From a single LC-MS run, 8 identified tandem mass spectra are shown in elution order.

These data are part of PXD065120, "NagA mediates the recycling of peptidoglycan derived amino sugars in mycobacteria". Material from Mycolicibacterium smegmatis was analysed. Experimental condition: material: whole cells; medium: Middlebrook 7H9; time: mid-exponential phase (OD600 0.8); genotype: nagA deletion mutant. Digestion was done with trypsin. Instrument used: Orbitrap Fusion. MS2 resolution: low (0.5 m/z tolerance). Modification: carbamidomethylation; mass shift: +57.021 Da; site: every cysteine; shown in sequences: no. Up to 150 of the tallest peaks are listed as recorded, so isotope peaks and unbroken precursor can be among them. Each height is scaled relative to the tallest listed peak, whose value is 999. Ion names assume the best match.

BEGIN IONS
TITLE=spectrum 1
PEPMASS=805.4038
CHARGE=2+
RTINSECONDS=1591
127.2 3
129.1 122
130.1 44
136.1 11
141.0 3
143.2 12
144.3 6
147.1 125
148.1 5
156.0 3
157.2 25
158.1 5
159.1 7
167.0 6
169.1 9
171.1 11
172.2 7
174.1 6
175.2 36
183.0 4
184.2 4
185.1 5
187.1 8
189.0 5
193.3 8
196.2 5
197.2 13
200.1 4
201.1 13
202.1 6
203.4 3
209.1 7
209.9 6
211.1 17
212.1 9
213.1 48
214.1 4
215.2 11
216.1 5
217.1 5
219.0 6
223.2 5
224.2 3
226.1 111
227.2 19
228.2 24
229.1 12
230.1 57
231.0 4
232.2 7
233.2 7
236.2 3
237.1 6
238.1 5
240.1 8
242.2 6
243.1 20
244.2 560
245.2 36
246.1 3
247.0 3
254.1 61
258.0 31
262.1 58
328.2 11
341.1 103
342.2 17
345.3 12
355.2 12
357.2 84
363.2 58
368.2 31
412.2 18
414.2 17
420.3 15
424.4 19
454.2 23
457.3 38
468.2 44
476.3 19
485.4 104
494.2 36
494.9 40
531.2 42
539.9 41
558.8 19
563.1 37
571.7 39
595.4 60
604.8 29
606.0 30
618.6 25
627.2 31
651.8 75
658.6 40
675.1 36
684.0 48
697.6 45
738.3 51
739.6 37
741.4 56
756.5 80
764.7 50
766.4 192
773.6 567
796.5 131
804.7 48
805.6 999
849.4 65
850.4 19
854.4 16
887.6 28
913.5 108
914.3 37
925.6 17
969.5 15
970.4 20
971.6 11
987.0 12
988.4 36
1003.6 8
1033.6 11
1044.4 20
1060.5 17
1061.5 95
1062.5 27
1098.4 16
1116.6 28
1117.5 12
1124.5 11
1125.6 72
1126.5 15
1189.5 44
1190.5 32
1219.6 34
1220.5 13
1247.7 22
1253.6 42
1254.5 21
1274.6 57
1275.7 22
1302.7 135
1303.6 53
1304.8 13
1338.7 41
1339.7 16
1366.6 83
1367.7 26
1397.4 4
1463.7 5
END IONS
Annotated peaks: 147.1 = y1, 244.2 = y2, 357.2 = y3, 485.4 = y4, 254.1 = b2, 412.2 = b4, 766.4 = b8, 913.5 = b9, 1125.6 = b11, 1253.6 = b12, 1366.6 = b13, 684.0 = b13^2, 468.2 = y4-NH3, 129.1 = y1-H2O or a1, 226.1 = a2 or y2-H2O, 796.5 = p-H2O^2, 914.3 = b9+i, 1126.5 = b11+i, 1254.5 = b12+i, 1367.7 = b13+i
Potential peptides:
  RPGTPAADM(ox)PDQLPK - 0.99
Chemical formula: C68H112N20O23S
Precursor mass error: +0.0 ppm
Cleavages seen: 8 of 14
Protein: tRNA-2-methylthio-N(6)-dimethylallyladenosine synthase (miaB, A0QVX5)
Position in protein: 364-378
Precursor neutral mass: 1608.793 Da

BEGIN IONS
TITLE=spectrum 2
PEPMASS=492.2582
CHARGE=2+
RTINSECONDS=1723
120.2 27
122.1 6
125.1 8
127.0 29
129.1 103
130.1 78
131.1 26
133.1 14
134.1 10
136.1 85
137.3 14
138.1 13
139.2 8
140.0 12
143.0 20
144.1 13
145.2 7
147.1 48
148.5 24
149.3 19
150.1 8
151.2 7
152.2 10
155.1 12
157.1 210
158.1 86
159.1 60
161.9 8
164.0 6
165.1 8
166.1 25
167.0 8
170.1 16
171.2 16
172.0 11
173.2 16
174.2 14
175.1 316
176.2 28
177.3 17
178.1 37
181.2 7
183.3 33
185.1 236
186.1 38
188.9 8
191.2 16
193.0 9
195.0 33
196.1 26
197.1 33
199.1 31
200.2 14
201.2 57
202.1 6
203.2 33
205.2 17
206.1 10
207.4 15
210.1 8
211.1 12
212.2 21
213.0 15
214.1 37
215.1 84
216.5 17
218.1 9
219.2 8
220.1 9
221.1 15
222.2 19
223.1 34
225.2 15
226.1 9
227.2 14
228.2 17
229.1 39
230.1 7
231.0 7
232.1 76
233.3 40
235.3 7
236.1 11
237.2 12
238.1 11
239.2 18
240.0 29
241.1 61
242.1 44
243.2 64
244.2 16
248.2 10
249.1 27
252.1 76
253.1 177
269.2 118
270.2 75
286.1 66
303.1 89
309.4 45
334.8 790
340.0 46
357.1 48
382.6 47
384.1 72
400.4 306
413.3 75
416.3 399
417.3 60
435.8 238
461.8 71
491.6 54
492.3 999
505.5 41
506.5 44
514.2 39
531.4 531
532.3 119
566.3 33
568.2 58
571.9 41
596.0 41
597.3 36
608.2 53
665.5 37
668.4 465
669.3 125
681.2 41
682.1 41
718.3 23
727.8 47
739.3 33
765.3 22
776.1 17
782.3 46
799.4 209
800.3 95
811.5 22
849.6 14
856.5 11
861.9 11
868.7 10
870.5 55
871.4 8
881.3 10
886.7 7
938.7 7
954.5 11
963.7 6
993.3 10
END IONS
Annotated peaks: 175.1 = y1, 232.1 = y2, 303.1 = y3, 416.3 = y4, 531.4 = y5, 668.4 = y6, 334.8 = y6^2, 799.4 = y7, 400.4 = y7^2, 870.5 = y8, 435.8 = y8^2, 185.1 = b2, 568.2 = b5, 214.1 = y2-H2O, 215.1 = y2-NH3, 286.1 = y3-NH3, 514.2 = y5-NH3, 157.1 = a2 or y1-H2O, 417.3 = y4+i, 532.3 = y5+i, 669.3 = y6+i, 800.3 = y7+i, 871.4 = y8+i
Potential peptides:
  LAMHDLAGR - 0.99
Chemical formula: C41H70N14O12S
Precursor mass error: +0.0 ppm
Cleavages seen: 8 of 8
Protein: DNA polymerase I (polA, I7G3P9)
Position in protein: 404-412
Precursor neutral mass: 982.502 Da

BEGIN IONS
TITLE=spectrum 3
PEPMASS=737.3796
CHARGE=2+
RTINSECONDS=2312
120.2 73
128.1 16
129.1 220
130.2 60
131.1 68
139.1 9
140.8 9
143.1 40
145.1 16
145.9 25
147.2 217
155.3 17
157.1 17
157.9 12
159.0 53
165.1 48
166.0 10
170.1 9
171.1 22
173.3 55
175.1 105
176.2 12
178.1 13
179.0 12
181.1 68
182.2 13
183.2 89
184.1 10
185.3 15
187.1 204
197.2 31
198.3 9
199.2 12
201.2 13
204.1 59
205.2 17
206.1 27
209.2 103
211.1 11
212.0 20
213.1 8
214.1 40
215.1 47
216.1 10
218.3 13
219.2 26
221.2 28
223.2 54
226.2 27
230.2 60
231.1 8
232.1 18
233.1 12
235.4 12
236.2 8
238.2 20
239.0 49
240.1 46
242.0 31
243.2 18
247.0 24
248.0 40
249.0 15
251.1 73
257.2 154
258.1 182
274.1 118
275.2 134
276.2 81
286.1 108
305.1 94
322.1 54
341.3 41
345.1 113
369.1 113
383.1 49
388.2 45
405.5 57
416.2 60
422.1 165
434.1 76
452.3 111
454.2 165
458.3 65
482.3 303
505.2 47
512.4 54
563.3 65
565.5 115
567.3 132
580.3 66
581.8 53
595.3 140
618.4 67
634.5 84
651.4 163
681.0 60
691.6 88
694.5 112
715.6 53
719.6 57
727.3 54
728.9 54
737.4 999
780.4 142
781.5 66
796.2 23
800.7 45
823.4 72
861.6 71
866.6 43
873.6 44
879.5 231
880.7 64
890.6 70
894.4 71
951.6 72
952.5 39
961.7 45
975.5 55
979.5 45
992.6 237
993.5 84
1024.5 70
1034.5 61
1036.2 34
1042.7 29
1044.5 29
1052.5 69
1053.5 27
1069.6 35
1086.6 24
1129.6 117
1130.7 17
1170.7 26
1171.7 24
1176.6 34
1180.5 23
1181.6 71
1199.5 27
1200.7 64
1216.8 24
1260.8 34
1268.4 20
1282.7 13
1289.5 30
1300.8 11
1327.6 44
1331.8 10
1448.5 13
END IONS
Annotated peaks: 147.2 = y1, 275.2 = y2, 422.1 = y3, 580.3 = y5, 651.4 = y6, 780.4 = y7, 879.5 = y8, 992.6 = y9, 1129.6 = y10, 565.5 = y10^2, 1200.7 = y11, 681.0 = y12^2, 274.1 = b2, 345.1 = b3, 482.3 = b4, 595.3 = b5, 694.5 = b6, 823.4 = b7, 894.4 = b8, 951.6 = b9, 1052.5 = b10, 1199.5 = b11, 1327.6 = b12, 129.1 = y1-H2O, 257.2 = y2-H2O, 563.3 = y5-NH3, 1034.5 = b10-H2O, 1181.6 = b11-H2O, 567.3 = a5, 120.2 = imm F, 781.5 = y7+i, 880.7 = y8+i, 952.5 = b9+i, 993.5 = y9+i, 1053.5 = b10+i, 1130.7 = y10+i
Potential peptides:
  LCAHLVEAGTFQK - 0.99
Chemical formula: C65H104N18O19S
Precursor mass error: +0.0 ppm
Cleavages seen: 12 of 12
Protein: Phosphoenolpyruvate carboxykinase [GTP] (pckG, A0QP32)
Position in protein: 48-60
Precursor neutral mass: 1472.745 Da

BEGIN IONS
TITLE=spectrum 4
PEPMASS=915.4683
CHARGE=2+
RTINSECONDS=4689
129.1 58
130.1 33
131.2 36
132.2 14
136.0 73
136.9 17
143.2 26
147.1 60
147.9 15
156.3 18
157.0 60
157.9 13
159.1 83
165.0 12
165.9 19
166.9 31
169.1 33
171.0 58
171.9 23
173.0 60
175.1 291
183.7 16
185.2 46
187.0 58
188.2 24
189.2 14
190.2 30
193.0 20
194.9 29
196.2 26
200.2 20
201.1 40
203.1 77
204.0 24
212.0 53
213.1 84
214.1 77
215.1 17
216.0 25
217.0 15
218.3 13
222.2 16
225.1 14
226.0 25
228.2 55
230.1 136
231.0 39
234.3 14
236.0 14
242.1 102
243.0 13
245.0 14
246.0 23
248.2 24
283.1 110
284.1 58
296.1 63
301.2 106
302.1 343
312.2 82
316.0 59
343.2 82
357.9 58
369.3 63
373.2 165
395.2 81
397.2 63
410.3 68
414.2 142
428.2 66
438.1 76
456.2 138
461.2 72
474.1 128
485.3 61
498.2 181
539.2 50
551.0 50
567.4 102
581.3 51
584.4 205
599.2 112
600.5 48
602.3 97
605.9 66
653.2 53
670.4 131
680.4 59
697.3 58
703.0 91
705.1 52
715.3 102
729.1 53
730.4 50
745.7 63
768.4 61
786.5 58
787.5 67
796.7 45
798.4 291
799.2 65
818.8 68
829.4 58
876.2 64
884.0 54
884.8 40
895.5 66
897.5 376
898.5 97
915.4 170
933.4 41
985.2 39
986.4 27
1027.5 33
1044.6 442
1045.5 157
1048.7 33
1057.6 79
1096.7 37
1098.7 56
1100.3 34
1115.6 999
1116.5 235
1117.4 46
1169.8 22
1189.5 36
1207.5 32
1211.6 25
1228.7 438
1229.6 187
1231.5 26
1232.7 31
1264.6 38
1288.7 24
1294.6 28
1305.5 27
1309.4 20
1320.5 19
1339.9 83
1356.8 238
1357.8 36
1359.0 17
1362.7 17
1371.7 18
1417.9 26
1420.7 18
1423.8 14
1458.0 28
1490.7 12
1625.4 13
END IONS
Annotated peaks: 312.2 = y2, 498.2 = y3, 599.2 = y4, 670.4 = y5, 798.4 = y6, 897.5 = y7, 1044.6 = y8, 1115.6 = y9, 1228.7 = y10, 1356.8 = y11, 203.1 = b2, 302.1 = b3, 373.2 = b4, 474.1 = b5, 602.3 = b6, 715.3 = b7, 786.5 = b8, 581.3 = y4-H2O, 1027.5 = y8-NH3, 1211.6 = y10-NH3, 456.2 = b5-H2O, 584.4 = b6-H2O, 697.3 = b7-H2O, 768.4 = b8-H2O, 175.1 = y1 or a2, 159.1 = imm W, 799.2 = y6+i, 898.5 = y7+i, 1045.5 = y8+i, 1116.5 = y9+i, 1229.6 = y10+i, 1357.8 = y11+i
Potential peptides:
  SDVATQIAFVQATWHR - 0.99
Chemical formula: C82H124N24O24
Precursor mass error: +0.0 ppm
Cleavages seen: 13 of 15
Protein: 6,7-dimethyl-8-ribityllumazine synthase (ribH, A0R6M2)
Position in protein: 2-17
Precursor neutral mass: 1828.922 Da

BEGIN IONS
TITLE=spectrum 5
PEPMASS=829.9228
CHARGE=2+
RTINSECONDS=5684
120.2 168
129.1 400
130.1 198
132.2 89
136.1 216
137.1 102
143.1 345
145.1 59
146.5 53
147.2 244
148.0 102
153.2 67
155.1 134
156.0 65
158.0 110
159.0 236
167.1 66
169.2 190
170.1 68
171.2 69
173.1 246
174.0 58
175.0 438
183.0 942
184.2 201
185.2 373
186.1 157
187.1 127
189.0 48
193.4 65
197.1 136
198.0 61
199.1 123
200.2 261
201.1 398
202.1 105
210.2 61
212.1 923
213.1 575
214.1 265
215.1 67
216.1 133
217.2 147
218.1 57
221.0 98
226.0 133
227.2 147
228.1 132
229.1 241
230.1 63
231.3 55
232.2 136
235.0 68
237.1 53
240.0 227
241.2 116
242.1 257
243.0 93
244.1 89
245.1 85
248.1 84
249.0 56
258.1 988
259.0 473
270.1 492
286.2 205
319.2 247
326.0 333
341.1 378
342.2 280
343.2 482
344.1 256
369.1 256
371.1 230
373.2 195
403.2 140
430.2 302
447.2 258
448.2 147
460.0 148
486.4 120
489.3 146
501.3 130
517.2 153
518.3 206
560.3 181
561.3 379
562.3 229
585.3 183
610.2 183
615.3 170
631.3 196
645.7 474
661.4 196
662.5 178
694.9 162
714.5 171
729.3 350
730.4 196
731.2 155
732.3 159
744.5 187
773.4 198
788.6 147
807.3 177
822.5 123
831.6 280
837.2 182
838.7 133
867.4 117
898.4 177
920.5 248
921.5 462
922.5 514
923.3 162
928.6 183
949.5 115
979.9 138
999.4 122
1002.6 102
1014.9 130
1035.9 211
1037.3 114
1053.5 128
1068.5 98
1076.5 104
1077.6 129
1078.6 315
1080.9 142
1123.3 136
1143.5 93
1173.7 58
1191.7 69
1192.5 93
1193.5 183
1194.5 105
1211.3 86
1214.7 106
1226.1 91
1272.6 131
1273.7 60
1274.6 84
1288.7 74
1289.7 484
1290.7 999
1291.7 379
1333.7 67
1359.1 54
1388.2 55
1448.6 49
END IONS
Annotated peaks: 147.2 = y1, 319.2 = y3, 447.2 = y4, 560.3 = y5, 773.4 = y7, 920.5 = y8, 1076.5 = y10, 1191.7 = y11, 1288.7 = y12, 201.1 = b2, 258.1 = b3, 371.1 = b4, 129.1 = y1-H2O, 1173.7 = y11-H2O, 183.0 = b2-H2O, 240.0 = b3-H2O, 173.1 = a2, 343.2 = a4, 120.2 = imm F
Potential peptides:
  EAGLPDGVFNVLQGDK - 0.99
Chemical formula: C73H115N19O25
Precursor mass error: -0.1 ppm
Cleavages seen: 11 of 15
Protein: methylmalonate-semialdehyde dehydrogenase (CoA acylating) (MSMEI_2387, I7FBH2)
Position in protein: 192-207
Precursor neutral mass: 1657.831 Da

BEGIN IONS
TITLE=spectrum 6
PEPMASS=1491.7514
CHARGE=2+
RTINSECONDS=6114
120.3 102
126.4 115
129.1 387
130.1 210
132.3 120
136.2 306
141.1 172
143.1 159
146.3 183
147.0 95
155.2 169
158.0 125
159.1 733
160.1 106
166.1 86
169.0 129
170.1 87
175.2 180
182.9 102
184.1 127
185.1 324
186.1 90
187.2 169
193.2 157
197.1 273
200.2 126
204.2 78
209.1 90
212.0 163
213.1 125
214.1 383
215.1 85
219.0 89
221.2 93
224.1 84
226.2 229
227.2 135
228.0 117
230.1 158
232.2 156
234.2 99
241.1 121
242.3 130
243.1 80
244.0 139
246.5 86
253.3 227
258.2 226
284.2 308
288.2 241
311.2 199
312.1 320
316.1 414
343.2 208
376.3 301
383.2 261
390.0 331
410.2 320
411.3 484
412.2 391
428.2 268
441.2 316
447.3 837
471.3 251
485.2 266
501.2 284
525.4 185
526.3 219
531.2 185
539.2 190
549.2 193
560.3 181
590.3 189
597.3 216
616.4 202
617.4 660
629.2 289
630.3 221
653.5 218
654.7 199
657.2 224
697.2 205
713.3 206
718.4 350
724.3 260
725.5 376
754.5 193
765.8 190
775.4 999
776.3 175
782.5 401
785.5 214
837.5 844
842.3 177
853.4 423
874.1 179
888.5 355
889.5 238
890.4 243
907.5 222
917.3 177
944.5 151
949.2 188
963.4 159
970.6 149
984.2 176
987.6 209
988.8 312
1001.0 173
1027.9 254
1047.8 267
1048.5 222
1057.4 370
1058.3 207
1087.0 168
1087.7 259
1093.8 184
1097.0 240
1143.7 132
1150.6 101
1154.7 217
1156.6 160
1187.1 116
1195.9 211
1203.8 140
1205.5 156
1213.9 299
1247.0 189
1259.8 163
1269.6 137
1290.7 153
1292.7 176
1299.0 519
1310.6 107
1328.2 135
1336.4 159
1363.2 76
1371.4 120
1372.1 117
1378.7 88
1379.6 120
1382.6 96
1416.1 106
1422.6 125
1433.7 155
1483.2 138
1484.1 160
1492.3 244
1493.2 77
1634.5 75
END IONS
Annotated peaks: 147.0 = y1, 390.0 = y4, 447.3 = y5, 560.3 = y6, 617.4 = y7, 718.4 = y8, 775.4 = y9, 888.5 = y10, 987.6 = y11, 1057.4 = y21^2, 1156.6 = y24^2, 1371.4 = y27^2, 242.3 = b2, 428.2 = b3, 1310.6 = b12, 129.1 = y1-H2O, 258.2 = y2-H2O, 316.1 = y3-NH3, 970.6 = y11-NH3, 224.1 = b2-H2O, 410.2 = b3-H2O, 411.3 = b3-NH3, 539.2 = b4-H2O, 724.3 = b6-H2O, 853.4 = b8-NH3, 214.1 = a2, 1379.6 = a13, 159.1 = imm W, 776.3 = y9+i, 889.5 = y10+i
Potential peptides:
  QLWENAGAPEVDPDRFAVVIGTGLGGGEK - 0.99
Chemical formula: C132H204N36O43
Precursor mass error: -0.0 ppm
Cleavages seen: 14 of 28
Protein: 3-oxoacyl-(Acyl-carrier-protein) synthase 1 KasA (kasA, I7FPP0)
Position in protein: 93-121
Precursor neutral mass: 2981.488 Da

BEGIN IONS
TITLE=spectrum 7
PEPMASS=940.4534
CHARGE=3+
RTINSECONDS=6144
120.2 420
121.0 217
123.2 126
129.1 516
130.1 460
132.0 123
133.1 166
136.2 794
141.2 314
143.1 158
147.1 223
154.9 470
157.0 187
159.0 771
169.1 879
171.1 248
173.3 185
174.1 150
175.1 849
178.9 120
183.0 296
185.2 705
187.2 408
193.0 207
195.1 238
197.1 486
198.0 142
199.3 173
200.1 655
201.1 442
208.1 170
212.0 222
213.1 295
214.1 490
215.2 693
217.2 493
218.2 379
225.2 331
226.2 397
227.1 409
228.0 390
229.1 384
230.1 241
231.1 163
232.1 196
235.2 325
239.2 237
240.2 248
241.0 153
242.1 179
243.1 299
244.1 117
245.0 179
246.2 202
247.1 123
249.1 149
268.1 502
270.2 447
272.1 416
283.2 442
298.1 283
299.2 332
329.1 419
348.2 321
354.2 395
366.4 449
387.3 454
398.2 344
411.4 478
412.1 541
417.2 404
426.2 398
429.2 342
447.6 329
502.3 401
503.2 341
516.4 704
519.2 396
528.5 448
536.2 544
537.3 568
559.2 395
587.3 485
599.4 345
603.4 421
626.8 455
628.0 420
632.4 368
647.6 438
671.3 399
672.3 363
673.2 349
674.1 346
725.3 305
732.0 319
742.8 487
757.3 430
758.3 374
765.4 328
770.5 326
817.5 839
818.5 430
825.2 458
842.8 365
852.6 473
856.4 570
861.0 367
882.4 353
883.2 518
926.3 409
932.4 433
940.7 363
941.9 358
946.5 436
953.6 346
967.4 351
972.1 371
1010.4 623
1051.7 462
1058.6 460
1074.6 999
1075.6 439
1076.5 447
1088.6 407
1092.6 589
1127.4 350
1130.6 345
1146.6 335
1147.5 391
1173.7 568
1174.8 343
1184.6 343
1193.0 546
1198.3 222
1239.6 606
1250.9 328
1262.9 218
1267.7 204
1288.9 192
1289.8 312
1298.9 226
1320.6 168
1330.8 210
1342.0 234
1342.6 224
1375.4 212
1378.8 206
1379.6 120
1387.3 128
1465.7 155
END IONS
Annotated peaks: 175.1 = y1, 387.3 = y3, 502.3 = y4, 817.5 = y7, 946.5 = y8, 1074.6 = y9, 1173.7 = y10, 671.3 = y12^2, 519.2 = b4, 157.0 = y1-H2O, 354.2 = a3, 120.2 = imm F, 136.2 = imm Y, 818.5 = y7+i, 1075.6 = y9+i, 1174.8 = y10+i
Potential peptides:
  FFSHQPDLNYDNPAVQEAMLDVLR - 0.90
Chemical formula: C126H187N33O39S
Precursor mass error: -0.0 ppm
Cleavages seen: 9 of 23
Protein: Trehalose synthase/amylase TreS (treS, A0R6E0)
Position in protein: 194-217
Precursor neutral mass: 2818.338 Da

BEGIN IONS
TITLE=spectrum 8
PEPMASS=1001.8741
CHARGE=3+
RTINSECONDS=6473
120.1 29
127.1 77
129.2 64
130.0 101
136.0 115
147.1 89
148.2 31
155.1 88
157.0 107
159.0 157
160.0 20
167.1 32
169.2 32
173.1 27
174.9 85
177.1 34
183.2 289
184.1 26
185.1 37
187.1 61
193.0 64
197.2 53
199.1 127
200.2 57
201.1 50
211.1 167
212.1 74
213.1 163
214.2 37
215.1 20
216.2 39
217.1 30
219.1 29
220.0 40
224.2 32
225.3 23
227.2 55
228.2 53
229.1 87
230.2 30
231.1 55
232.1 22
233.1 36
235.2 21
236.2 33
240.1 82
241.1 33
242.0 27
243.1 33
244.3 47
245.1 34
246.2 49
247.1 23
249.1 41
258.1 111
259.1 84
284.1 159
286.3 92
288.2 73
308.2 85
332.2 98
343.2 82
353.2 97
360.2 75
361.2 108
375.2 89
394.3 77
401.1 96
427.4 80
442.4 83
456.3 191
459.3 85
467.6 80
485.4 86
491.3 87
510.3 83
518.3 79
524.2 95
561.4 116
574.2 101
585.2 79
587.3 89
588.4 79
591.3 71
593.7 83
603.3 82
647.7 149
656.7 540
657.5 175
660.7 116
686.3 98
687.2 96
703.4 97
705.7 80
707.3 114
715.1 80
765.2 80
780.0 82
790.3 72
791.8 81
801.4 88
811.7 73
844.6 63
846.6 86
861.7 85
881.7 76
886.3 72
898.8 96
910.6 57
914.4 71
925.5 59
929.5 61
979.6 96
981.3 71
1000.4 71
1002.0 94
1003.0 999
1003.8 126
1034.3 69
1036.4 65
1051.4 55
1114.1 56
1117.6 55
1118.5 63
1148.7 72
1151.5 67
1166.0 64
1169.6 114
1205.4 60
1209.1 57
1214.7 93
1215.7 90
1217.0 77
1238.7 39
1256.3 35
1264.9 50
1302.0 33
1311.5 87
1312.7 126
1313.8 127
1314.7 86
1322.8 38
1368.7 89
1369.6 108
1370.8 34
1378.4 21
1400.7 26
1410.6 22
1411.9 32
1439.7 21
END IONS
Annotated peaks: 147.1 = y1, 361.2 = y3, 561.4 = y5, 1117.6 = y11, 1214.7 = y12, 656.7 = y13^2, 1368.7 = y14, 846.6 = y17^2, 286.3 = b2, 1312.7 = b12, 129.2 = y1-H2O, 456.3 = b4-H2O, 603.3 = b5-H2O, 120.1 = imm F, 1215.7 = y12+i
Potential peptides:
  WVSTFTPDAPPLPIIGPPGTAEVVEATLK - 0.90
Chemical formula: C141H219N31O41
Precursor mass error: -0.0 ppm
Cleavages seen: 9 of 28
Protein: Ribonuclease Z (rnz, A0R0Z8)
Position in protein: 78-106
Precursor neutral mass: 3002.600 Da